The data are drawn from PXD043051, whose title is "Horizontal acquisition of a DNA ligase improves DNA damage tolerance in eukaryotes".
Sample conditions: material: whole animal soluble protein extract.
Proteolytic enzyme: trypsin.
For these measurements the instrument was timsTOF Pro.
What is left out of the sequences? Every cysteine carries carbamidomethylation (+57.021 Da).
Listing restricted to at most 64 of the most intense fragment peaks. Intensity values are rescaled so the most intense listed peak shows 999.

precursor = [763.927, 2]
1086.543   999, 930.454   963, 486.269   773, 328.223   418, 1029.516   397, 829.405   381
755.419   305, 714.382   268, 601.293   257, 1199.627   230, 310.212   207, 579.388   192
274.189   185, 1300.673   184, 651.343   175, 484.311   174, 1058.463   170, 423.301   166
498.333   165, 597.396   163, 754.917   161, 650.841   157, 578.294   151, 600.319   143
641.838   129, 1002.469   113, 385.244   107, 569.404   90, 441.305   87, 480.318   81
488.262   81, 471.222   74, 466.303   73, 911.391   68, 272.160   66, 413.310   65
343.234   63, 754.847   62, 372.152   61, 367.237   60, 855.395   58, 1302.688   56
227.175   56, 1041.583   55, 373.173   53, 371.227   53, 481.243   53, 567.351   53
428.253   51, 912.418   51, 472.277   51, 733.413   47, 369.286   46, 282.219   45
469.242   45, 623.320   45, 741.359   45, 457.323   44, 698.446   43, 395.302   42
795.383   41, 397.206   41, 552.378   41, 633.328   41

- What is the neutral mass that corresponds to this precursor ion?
  With 1.00728 as the proton mass, (m/z − 1.00728) × 2 = 1525.839 Da.

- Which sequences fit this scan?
  ILTIGVTDLDPDVR (99%)

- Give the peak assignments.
  y2 (274.19); y4 (486.27); y5 (601.29); y6 (714.38); y7 (829.41); y8 (930.45); y9 (1029.52); y10 (1086.54); y11 (1199.63); y11²⁺ (600.32); y12 (1300.67); y12²⁺ (650.84); b2 (227.18); b3 (328.22); b4 (441.31); b5 (498.33); b6 (597.40); b7 (698.45); b10 (1041.58); y4-NH3 (469.24); y12-H2O²⁺ (641.84); b3-H2O (310.21); b4-H2O (423.30); b5-H2O (480.32); b6-H2O (579.39); a4 (413.31); a6 (569.40); p-H2O²⁺ (754.92); p-NH3²⁺ (755.42); TIG internal (272.16); TIGV internal (371.23); GVTD internal (373.17); LTIG internal (385.24); y12²⁺ iso1 (651.34)